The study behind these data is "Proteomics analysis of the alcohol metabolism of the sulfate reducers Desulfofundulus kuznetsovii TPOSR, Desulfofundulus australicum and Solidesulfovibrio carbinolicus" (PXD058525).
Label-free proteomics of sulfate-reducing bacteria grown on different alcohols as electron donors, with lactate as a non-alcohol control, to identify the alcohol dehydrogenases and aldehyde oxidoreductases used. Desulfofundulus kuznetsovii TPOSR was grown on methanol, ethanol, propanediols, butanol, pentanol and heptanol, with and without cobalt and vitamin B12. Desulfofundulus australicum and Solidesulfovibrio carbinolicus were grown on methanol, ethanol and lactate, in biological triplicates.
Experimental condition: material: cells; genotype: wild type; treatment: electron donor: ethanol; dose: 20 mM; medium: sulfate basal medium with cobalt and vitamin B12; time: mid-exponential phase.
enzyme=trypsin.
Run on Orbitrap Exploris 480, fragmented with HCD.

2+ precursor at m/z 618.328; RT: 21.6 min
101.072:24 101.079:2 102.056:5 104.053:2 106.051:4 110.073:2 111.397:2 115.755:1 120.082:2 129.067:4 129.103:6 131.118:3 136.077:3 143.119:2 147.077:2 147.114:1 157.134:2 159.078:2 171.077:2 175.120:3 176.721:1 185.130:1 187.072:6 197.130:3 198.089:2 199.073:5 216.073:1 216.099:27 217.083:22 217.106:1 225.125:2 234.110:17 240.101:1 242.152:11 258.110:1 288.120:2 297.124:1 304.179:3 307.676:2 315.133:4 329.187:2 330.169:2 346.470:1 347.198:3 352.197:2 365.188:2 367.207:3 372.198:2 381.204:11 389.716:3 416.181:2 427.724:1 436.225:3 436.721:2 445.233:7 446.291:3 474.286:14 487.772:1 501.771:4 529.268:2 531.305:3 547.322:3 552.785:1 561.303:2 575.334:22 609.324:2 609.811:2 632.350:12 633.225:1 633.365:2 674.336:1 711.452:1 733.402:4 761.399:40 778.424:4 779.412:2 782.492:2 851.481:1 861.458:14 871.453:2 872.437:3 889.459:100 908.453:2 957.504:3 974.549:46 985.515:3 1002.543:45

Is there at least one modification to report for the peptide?
None.

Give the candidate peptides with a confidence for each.
RFGLTGEQIQS [99%]

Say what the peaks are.
- 101.072: immonium Q
- 102.056: immonium E
- 106.051: y1
- 120.082: immonium F
- 159.078: int TG
- 187.072: int GE
- 216.099: y2-18
- 217.083: y2-17
- 234.110: y2
- 240.101: int EQ-18
- 242.152: int QI
- 258.110: int EQ
- 288.120: int TGE
- 304.179: b2
- 307.676: b6-18^2
- 315.133: int GEQ
- 329.187: y3-18
- 330.169: y3-17
- 347.198: y3
- 372.198: b7-18^2
- 381.204: b7^2
- 416.181: int TGEQ
- 436.225: b8-18^2
- 436.721: b8-17^2
- 445.233: b8^2
- 446.291: a4
- 474.286: b4
- 501.771: b9^2
- 575.334: b5
- 609.324: p-18^2
- 609.811: p-17^2
- 632.350: b6
- 733.402: a7
- 761.399: b7
- 861.458: a8
- 871.453: b8-18
- 872.437: b8-17
- 889.459: b8
- 974.549: a9
- 985.515: b9-17
- 1002.543: b9

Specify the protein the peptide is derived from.
Isoprenyl transferase (uppS, A0A4P6HHX7, Solidesulfovibrio carbinolicus), residues 222 to 232.

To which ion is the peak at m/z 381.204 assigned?
m/z 381.204: b7^2, the first 7 residues (RFGLTGE), charge 2+.

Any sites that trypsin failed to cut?
The number of missed sites is 1: after R1.

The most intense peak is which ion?
That's b8 at m/z 889.459, in other words the first 8 residues (RFGLTGEQ), charge 1+.